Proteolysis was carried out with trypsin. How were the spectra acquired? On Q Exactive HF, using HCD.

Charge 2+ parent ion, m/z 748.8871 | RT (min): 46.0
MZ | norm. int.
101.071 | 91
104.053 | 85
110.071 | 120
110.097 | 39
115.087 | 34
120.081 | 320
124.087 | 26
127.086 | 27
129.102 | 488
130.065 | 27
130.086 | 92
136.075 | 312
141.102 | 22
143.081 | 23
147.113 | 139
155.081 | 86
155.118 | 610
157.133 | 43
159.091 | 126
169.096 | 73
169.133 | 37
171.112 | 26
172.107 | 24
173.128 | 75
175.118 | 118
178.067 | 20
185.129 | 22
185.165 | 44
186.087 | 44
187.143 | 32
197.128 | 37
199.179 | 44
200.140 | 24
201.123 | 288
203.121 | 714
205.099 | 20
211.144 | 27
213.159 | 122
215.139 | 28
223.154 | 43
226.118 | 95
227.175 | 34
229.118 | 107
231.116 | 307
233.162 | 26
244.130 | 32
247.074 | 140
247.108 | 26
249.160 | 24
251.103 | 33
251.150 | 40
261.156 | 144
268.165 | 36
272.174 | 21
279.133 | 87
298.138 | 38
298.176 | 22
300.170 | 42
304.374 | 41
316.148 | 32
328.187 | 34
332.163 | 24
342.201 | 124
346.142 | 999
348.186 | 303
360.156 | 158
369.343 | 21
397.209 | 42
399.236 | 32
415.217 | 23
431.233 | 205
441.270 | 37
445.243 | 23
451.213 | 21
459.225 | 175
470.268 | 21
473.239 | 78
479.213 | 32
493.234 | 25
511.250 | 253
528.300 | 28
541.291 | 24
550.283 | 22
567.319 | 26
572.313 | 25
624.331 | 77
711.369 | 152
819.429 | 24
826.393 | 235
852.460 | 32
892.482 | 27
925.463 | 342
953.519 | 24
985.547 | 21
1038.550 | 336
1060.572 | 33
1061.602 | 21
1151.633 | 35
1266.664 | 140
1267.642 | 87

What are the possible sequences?
VMDIIVN[+0.9840]SLYSNK, high

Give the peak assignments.
  346.142 b3
  203.121 a2
  129.102 y1-H2O
  925.463 y8
  1038.550 y9
  136.075 immonium Y
  231.116 b2
  348.186 y3
  201.123 int(SL)
  511.250 y4
  826.393 y7
  431.233 a4
  459.225 b4
  360.156 int(MDI)
  711.369 y6
  261.156 y2
  1266.664 y11
  247.074 int(MD)
  147.113 y1
  342.201 int(DII)
  213.159 int(IV)
  229.118 int(DI)
  130.086 y1-NH3
  104.053 immonium M
  473.239 int(MDII)
  624.331 y5
  173.128 int(SL-CO)
  185.165 int(IV-CO)
  199.179 int(II-CO)
  298.138 int(N[+0.9840]SL-H2O)
  441.270 int(DIIV)
  1151.633 y10
  227.175 int(II)
  328.187 int(IVN[+0.9840])
  251.103 int(YS)
  316.148 int(N[+0.9840]SL)
  244.130 y2-NH3
  479.213 int(N[+0.9840]SLY)
  567.319 y10-H2O++
  572.313 b5
  493.234 y4-H2O
  415.217 int(IVN[+0.9840]S)

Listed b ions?
b2, b3, b4 and b5.

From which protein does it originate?
Histidine kinase/HSP90-like ATPase domain-containing protein (PCOR1329_LOCUS24657, A0ABN9RYB0, Prorocentrum cordatum), residues 471 to 483; it is shared, with other genes numbering 1.

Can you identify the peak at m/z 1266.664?
The peak at m/z 1266.664 is the ion y11, which here means the last 11 residues (DIIVNSLYSNK), charge 1+.

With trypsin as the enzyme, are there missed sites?
None were missed.